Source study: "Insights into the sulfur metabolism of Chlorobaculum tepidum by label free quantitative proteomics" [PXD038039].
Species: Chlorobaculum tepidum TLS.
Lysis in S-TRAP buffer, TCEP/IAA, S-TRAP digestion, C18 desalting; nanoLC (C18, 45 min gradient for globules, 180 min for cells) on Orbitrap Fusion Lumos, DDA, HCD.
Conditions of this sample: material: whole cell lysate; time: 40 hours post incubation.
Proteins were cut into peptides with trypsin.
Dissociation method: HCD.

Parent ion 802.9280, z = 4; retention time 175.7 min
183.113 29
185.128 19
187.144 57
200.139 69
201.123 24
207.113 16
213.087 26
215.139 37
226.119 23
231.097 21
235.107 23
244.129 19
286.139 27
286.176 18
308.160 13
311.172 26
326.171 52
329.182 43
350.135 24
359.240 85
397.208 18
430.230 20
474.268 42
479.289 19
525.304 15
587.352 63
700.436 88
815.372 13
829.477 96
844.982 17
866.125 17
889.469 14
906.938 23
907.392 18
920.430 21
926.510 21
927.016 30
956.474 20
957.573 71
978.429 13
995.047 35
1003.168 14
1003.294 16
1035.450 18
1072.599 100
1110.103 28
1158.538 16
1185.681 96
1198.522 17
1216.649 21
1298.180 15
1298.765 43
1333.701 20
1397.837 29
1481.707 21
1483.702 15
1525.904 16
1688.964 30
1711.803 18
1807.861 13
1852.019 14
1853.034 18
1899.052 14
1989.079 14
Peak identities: 359.24 y3 +IAR | 474.27 y4 +D | 587.35 y5 +L | 700.44 y6 +L | 829.48 y7 +E | 957.57 y8 +K | 479.29 y8++ | 1072.60 y9 +D | 1185.68 y10 +L | 1298.77 y11 +L | 1397.84 y12 +V | 1525.90 y13 +Q | 1688.96 y14 +Y | 844.98 y14++ | 1852.02 y15 +Y | 926.51 y15++ | 1989.08 y16 +H | 995.05 y16++ | 1216.65 y20++ | 1298.18 y21++ +Y | 1333.70 y22++ +A | 889.47 y22+++ | 200.14 b2 +AK | 329.18 b3 +E | 430.23 b4 +T | 183.11 b2-NH3 | 311.17 b3-H2O | 525.30 b5-H2O | 185.13 IA internal | 187.14 TI-CO internal | 201.12 VT internal | 207.11 AY-CO internal | 213.09 ET-H2O internal | 215.14 TI internal | 231.10 ET internal | 235.11 AY internal | 244.13 DK internal | 286.18 TIA internal | 350.14 AYD internal | 927.02 y15++ 13C | 1853.03 y15 13C
Best hit: AKETIAYDVTQHYYQVLLDKELLDIAR
ID confidence: 99%
Molecular formula: C146H230N36O45; Intensity explained: 77%; Backbone bonds with an ion: 20 of 26; Protein match: Outer membrane efflux protein, putative (CT1347, Q8KCR6); Species: Chlorobaculum tepidum; Residues whose order the peaks leave open: A1-K2, D8-Q11, I25-R27